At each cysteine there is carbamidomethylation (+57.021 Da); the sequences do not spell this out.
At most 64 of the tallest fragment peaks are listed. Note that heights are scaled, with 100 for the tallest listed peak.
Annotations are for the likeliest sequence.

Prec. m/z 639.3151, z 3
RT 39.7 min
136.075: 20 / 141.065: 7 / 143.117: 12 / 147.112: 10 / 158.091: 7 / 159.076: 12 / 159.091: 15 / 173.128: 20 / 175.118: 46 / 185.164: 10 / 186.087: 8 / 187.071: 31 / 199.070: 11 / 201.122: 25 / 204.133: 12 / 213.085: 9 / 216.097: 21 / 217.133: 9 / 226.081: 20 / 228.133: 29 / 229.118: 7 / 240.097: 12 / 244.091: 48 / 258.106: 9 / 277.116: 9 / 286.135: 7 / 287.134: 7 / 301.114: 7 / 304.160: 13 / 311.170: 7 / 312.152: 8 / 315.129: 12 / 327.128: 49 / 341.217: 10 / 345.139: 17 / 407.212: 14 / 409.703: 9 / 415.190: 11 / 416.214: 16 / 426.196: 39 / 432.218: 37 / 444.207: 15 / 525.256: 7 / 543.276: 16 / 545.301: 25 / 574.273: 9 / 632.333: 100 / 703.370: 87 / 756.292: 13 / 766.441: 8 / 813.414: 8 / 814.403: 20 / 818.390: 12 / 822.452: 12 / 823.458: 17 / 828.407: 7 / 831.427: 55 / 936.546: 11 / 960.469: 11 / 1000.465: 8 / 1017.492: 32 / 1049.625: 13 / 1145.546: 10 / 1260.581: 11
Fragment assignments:
mz,ion
141.065,int(AS-H2O)
158.091,y1-NH3
159.076,int(AS)
173.128,int(TV-CO)
175.118,y1
186.087,int(GAG)
187.071,int(GE)
201.122,int(TV)
216.097,a2
226.081,b2-H2O
229.118,int(LD)
240.097,int(EQ-H2O)
244.091,b2
258.106,int(EQ)
287.134,y2-NH3
301.114,int(DGAG)
304.160,y2
315.129,int(GEQ)
327.128,b3-H2O
345.139,b3
407.212,y7-H2O++
415.190,y3-NH3
416.214,y7++
426.196,b4-H2O
432.218,y3
444.207,b4
543.276,b5
545.301,y4
632.333,y5
703.370,y6
813.414,y7-H2O
814.403,y7-NH3
828.407,b8
831.427,y7
960.469,y8
1000.465,y9-NH3
1017.492,y9
1145.546,y11
1260.581,y12
ID: NETVVLDGAGEQASIQER (near certain)
Modifications: none
Formula: C78H130N24O32
Error: -2.5 ppm
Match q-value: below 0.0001
Protein: Mitochondria-targeted chaperonin (CPN60_1, B7FQ72)
Species: Phaeodactylum tricornutum
Neutral mass: 1914.923 Da

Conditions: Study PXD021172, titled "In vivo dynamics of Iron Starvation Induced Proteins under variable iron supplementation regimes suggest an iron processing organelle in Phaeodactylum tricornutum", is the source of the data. The sample was taken from Phaeodactylum tricornutum. Sample details: material: cells. Cleaved with trypsin. The experiment used Q Exactive Plus as its mass spectrometer.